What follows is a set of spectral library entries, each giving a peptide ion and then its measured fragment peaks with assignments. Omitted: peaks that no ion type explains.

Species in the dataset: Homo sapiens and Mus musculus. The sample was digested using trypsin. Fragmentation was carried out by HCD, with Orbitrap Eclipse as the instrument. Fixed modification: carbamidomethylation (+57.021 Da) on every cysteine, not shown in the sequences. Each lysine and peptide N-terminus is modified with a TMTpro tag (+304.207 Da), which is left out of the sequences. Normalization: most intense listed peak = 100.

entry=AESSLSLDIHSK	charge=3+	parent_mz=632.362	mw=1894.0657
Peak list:
305.215;57[tag ion] 329.204;13[y3-H2O++] 338.210;25[y3++] 376.252;18[b1+]
451.321;100[y1+] 505.295;15[b2+] 538.353;66[y2+] 574.320;12[b3-H2O+]
592.327;18[b3+] 661.349;18[b4-H2O+] 675.412;26[y3+] 679.359;36[b4+]
792.443;18[b5+] 861.465;21[b6-H2O+] 879.475;21[b6+] 1107.586;49[b8+]
Match probability: 99%